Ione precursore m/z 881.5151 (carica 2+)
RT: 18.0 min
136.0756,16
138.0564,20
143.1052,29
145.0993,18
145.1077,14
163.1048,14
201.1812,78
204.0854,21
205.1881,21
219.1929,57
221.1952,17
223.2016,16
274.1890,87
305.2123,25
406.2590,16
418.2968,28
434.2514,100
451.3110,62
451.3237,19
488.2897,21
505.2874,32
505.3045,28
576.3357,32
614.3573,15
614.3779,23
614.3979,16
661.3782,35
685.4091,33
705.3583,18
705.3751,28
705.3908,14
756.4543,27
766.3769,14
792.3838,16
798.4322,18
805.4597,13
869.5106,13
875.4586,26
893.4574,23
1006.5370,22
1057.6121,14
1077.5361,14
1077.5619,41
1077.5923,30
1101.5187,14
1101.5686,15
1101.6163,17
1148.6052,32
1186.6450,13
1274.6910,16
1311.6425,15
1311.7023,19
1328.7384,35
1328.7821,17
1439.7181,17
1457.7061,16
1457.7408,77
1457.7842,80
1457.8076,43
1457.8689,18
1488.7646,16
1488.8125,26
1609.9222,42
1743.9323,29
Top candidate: [iTRAQ8plex]-EAAESTLAAYK[iTRAQ8plex]
Probability: 99%
PTMs: an iTRAQ 8-plex tag on the N-terminus and an iTRAQ 8-plex tag on K11; Elemental formula: C64[13C]14H128N18[15N]2O25; Calculated mass: 1760.9770 Da; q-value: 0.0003; Observed mass: 1761.016 Da; Residues the ladder does not order: S5-T6
Fragment ions:
mz,ion
451.3237,y1 +K[iTRAQ8plex]
614.3779,y2 +Y
685.4091,y3 +A
756.4543,y4 +A
1057.6121,y7 +STL
1186.6450,y8 +E
1328.7384,y10 +AA
434.2514,b1 +[iTRAQ8plex]-E
505.2874,b2 +A
576.3357,b3 +A
705.3751,b4 +E
893.4574,b6 +ST
1006.5370,b7 +L
1077.5619,b8 +A
1148.6052,b9 +A
1311.7023,y10-17
875.4586,b6-18
406.2590,a1
136.0756,immonium Y
305.2123,intact tag

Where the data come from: Organism of origin: Arachis hypogaea. Sample details: run type: fraction series; material: shell; extract: high-pH reversed-phase peptide fraction; itraq channels: mixed treatment conditions. The protease here was trypsin. Instrument of acquisition: TripleTOF 5600.